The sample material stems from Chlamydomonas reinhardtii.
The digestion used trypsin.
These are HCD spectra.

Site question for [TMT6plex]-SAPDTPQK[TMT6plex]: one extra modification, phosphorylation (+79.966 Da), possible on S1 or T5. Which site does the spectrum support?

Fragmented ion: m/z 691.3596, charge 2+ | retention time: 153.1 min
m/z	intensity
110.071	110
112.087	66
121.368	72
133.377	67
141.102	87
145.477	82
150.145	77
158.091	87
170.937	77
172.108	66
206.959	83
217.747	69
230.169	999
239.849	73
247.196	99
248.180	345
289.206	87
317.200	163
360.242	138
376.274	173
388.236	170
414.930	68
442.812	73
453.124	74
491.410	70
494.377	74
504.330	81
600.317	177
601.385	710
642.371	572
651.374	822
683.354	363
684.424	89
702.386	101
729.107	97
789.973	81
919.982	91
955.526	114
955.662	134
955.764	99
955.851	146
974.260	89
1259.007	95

Looking at b1 at 317.200, b2 at 388.236 and b4 at 600.317, the match is with T5, not with S1. T5 carries the modification: [TMT6plex]-SAPDT[Phospho]PQK[TMT6plex].

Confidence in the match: 99%
Marked peaks:
  230.169 intact tag
  289.206 a1
  317.200 b1
  360.242 a2
  376.274 y1
  388.236 b2
  504.330 y2
  600.317 b4
  601.385 y3
  642.371 precursor-H3PO4 2+
  683.354 b5-H3PO4
  684.424 y4-H3PO4